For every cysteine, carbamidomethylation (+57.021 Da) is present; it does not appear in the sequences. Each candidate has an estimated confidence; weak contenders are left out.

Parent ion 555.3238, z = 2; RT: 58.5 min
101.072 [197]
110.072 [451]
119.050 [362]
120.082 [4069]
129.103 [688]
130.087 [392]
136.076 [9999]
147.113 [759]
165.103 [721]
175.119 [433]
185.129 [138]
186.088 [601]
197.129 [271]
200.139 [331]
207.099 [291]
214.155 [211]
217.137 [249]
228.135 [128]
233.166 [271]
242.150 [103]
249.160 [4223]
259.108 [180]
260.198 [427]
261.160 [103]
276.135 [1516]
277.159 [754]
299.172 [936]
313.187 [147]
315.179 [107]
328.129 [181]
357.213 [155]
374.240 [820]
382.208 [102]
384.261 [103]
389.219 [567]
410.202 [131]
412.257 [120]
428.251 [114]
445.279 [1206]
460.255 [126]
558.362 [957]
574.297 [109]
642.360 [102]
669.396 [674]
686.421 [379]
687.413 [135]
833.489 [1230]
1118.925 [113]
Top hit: YLFQIANIK 99%
Molecular formula: C54H84N12O13
Intensity explained: 89%
Observed mass: 1108.633 Da
Marked peaks:
* 136.076 = imm. Y
* 249.160 = a2
* 120.082 = imm. F
* 276.135 = FQ internal
* 833.489 = y7
* 445.279 = y4
* 558.362 = y5
* 299.172 = IAN internal
* 374.240 = y3
* 147.113 = y1
* 277.159 = b2
* 129.103 = y1-H2O
* 669.396 = y6-NH3
* 186.088 = AN internal
* 389.219 = LFQ internal
* 260.198 = y2
* 130.087 = y1-NH3
* 686.421 = y6
* 200.139 = NI-CO internal
* 233.166 = LF-CO internal
* 214.155 = QI-CO internal
* 101.072 = imm. Q
* 357.213 = y3-NH3
* 313.187 = QIA internal
* 185.129 = IA internal
* 228.135 = NI internal
* 460.255 = FQIA internal
* 412.257 = IANI internal
* 428.251 = y4-NH3
* 261.160 = LF internal
* 242.150 = QI internal

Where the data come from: Experimental condition: material: cell pellet. Protease used: trypsin. The experiment used Q Exactive as its mass spectrometer.